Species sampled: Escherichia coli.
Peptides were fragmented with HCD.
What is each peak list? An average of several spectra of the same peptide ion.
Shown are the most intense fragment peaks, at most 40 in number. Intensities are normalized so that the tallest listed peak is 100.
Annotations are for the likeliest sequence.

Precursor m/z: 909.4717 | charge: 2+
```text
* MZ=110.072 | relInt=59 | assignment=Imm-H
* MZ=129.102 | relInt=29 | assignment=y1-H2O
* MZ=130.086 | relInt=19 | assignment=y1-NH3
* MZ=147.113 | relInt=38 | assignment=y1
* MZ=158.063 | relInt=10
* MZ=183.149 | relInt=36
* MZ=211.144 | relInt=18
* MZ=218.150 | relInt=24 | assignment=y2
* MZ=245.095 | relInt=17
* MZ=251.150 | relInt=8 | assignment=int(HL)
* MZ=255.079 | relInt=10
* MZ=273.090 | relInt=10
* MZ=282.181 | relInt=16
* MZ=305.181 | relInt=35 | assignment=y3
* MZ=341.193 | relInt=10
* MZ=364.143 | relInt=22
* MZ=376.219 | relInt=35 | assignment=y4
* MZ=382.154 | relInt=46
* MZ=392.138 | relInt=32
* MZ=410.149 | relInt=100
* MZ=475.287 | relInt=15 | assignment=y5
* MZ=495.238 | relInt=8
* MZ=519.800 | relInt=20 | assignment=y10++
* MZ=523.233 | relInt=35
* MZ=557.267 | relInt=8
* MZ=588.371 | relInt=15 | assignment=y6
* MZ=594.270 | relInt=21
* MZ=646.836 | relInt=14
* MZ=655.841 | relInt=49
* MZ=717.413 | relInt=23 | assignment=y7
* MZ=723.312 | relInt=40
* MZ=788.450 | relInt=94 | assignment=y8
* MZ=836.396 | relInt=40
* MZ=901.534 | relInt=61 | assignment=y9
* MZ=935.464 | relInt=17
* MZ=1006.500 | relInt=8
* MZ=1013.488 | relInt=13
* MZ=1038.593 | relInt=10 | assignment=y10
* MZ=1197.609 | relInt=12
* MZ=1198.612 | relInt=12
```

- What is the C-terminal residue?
  K, that is, lysine.

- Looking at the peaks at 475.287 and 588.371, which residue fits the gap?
  Here the gap is 113.084, a match for leucine or isoleucine (L/I) with its residue mass of 113.084.

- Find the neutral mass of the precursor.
  It comes to 1816.929 Da, via (m/z − 1.00728) × 2.

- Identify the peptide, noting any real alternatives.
  1. M[Oxidation]RKNM[Oxidation]SHLAELVASAK (confident, 99%)

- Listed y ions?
  y1, y2, y3, y4, y5, y6, y7, y8, y9 and y10.

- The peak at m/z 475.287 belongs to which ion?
  You are looking at y5 at m/z 475.287, which corresponds to the last 5 residues (VASAK), charge 1+.